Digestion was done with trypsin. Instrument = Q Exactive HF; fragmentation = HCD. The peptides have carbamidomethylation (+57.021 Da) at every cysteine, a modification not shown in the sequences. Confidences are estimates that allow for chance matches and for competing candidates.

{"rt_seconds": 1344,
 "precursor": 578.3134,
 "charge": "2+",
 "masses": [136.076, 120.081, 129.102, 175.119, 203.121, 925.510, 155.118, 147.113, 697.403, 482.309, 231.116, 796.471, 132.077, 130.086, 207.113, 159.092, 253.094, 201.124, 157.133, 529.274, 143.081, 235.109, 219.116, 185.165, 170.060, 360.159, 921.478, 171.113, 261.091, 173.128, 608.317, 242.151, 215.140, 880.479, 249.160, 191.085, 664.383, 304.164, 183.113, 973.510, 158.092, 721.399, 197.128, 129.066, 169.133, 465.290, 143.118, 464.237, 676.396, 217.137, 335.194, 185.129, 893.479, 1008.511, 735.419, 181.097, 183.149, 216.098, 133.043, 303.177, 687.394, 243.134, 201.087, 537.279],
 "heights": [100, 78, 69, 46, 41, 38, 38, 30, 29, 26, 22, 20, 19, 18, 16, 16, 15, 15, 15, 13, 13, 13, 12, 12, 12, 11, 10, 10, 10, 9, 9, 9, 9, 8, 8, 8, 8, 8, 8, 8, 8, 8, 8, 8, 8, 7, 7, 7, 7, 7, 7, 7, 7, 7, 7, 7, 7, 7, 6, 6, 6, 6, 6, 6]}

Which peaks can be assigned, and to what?
* 175.119 = y1 +R
* 482.309 = y4 +PPI
* 697.403 = y6 +SQ
* 796.471 = y7 +V
* 925.510 = y8 +E
* 231.116 = b2 +VM
* 360.159 = b3 +E
* 158.092 = y1-NH3
* 203.121 = a2

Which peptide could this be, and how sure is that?
1. VMEVSQPPIR: confident

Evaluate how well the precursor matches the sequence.
The expected m/z is 578.3132, making the error +0.4 ppm.

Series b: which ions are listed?
b2 and b3.

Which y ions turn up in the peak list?
y1, y4, y6, y7 and y8.

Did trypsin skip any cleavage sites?
Count: 0.